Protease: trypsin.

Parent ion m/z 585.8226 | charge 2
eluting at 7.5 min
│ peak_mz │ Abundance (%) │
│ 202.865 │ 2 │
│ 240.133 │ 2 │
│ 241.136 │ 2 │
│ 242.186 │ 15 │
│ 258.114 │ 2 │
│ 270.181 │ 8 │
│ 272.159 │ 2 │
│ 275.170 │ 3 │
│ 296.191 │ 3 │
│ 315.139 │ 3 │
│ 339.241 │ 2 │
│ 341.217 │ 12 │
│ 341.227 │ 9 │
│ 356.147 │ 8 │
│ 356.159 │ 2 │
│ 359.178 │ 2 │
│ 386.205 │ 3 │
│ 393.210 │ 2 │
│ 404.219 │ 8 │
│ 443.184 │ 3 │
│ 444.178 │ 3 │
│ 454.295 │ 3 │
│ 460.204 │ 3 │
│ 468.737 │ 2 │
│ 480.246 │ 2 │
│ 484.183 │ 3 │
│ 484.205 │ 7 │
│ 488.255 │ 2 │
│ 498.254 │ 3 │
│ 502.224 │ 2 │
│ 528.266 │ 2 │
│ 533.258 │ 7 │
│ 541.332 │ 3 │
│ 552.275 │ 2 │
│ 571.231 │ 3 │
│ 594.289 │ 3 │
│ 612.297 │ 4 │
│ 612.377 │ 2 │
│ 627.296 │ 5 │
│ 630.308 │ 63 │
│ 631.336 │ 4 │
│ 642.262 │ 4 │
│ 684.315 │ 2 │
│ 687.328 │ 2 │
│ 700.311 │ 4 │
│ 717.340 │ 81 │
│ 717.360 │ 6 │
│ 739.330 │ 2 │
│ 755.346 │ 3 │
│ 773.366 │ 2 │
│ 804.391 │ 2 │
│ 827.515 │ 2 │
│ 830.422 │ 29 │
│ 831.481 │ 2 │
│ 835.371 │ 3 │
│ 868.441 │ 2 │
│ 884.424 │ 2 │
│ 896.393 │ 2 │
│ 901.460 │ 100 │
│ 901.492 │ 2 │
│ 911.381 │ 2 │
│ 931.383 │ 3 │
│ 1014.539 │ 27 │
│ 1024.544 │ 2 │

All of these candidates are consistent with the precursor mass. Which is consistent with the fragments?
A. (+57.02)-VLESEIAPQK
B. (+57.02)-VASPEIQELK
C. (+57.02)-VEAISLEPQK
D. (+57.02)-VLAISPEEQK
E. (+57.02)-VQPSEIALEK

(D)

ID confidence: 0.85
What each peak is:
y8 901.460
y6 717.340
y5 630.308
y7 830.422
y9 1014.539
a2 242.186
b3 341.217
b2 270.181
internal PEE 356.147
y3 404.219
y4 533.258
internal PEEQ 484.205
y6-17 700.311
y5-18 612.297
y2 275.170
b5 541.332
b4 454.295
y3-18 386.205
y8-17 884.424
b9 1024.544
y6^2 359.178
internal AIS 272.159